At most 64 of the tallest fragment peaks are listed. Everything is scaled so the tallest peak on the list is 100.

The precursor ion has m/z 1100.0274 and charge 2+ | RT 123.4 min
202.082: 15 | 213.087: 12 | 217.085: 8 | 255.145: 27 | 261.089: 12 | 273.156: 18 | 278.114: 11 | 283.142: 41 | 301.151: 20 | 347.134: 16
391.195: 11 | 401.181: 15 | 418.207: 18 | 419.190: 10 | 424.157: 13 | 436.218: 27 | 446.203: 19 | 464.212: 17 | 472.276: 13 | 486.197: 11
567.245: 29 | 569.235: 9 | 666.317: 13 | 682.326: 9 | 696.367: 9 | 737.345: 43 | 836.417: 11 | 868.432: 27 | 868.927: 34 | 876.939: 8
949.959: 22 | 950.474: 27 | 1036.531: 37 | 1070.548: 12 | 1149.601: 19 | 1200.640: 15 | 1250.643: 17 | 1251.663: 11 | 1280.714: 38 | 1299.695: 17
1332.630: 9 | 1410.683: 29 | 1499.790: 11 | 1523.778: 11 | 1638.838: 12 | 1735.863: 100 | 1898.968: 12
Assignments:
y5 567.245
y6 666.317
y7 737.345
y8 836.417
y10 1036.531
y11 1149.601
y12 1250.643
y13 1410.683
y14 1523.778
y15 1638.838
y16 1735.863
y16²⁺ 868.432
y17²⁺ 949.959
b3 202.082
b4 301.151
b5 464.212
b4-H2O 283.142
b5-H2O 446.203
a4 273.156
a5 436.218
int PD 213.087
int PDIC[+57.0215] 486.197
y16²⁺ M+1 868.927
Possible sequences:
  GGSVYPDIC[+57.0215]TISLVAVSDMSK	fairly high
Elemental formula: C94H155N23O33S2
Bond coverage: 13 of 20
Observed mass: 2198.040 Da
Residues whose order the peaks leave open: G1-S3, S12-L13, S17-K21

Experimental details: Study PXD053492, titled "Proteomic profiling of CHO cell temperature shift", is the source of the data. The sample is from Cricetulus griseus. The sample was digested using trypsin. Acquisition details: instrument Orbitrap Eclipse, fragmentation HCD.